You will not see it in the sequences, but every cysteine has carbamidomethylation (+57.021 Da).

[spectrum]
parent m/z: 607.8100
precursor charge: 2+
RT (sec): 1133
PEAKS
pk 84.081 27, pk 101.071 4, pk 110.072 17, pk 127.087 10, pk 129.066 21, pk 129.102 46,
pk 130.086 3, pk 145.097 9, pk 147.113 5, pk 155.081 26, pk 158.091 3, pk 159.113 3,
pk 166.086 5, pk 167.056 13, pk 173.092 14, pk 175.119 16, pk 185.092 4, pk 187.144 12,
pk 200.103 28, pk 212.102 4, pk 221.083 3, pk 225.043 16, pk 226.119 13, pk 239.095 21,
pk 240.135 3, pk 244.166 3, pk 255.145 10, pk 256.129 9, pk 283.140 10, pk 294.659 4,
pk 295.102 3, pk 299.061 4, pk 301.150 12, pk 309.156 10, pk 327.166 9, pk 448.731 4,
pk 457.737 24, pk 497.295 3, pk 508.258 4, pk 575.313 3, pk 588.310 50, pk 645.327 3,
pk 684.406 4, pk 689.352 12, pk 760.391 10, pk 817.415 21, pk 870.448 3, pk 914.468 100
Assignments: 175.119 = y1; 588.310 = y6; 689.352 = y7; 760.391 = y8; 817.415 = y9; 914.468 = y10; 457.737 = y10^2+; 508.258 = y11^2+; 129.066 = b2; 200.103 = b3; 301.150 = b4; 158.091 = y1-NH3; 448.731 = y10-H2O^2+; 283.140 = b4-H2O; 101.071 = a2; 127.087 = internal PG-CO; 145.097 = internal AT-CO; 155.081 = internal PG; 173.092 = internal AT; 226.119 = internal PGA; 256.129 = internal TPG; 327.166 = internal ATPG
Candidates, best first: {"GAATPGATPGASTR": 0.99}
Modifications: none | Elemental formula: C49H83N17O19 | Calculated monoisotopic mass: 1213.6051 Da | Mass error: +0.3 ppm | Intensity explained: 64% | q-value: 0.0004 | Protein: TOG domain-containing protein (DPMN_058383, A0A9D4HG22) | Position in protein: 300-313 | Taxon: Dreissena polymorpha | Neutral mass: 1213.605 Da | Order not shown by the fragments: G1-A2, P9-T13

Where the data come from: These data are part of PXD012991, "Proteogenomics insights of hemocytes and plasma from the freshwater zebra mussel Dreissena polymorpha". Sample source (organism): Dreissena polymorpha. Protease used: trypsin. Mass spectrometer: Q Exactive.